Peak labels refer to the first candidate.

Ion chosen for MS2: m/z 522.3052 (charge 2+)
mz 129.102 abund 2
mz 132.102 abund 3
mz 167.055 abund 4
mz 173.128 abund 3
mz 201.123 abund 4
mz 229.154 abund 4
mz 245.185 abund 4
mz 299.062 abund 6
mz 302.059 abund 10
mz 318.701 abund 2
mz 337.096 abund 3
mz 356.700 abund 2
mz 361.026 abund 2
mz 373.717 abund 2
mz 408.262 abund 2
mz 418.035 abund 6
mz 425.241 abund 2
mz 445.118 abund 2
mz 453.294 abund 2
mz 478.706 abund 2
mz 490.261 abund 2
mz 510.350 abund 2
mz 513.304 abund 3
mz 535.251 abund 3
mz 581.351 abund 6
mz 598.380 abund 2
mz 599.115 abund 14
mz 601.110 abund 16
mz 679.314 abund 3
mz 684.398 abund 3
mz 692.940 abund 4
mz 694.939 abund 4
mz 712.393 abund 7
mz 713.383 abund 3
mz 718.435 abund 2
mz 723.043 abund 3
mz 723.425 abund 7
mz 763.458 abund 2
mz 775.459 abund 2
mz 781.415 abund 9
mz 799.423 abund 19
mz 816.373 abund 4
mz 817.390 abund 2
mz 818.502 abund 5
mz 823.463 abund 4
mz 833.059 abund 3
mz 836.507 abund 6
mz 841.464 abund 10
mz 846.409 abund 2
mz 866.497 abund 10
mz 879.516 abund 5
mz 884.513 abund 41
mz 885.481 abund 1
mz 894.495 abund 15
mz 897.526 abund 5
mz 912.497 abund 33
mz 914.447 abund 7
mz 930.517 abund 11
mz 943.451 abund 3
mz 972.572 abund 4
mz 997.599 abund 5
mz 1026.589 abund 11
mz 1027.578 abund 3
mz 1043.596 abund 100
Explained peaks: 132.10 = y(1), 245.19 = y(2), 972.57 = y(8), 453.29 = b(4), 581.35 = b(5), 712.39 = b(6), 356.70 = b(6)++, 799.42 = b(7), 781.42 = b(7)-H2O, 894.50 = b(8)-H2O, 684.40 = a(6), 513.30 = precursor-H2O++, 1043.60 = precursor
Best match: APRKQMSLL
Posterior probability: 99%
Mods: none; Calculated monoisotopic mass: 1042.5957 Da; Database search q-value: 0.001; From protein: C2 domain-containing protein 3 (C2CD3, Q4AC94); Residues: 276-284; Protein's organism: Homo sapiens; Measured neutral mass: 1042.596 Da

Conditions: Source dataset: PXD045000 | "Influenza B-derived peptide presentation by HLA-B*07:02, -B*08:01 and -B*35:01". This sample is of Homo sapiens origin. The sample: strain: C1R.B*07:02; material: B-lymphoblastoid cells; genotype: transfected with HLA-B*07:02; treatment: uninfected; extract: HLA class I peptides immunopurified with W6/32 antibody; fraction: pool 7. Which protease was used? None; the peptides were measured undigested. The data come from Q Exactive.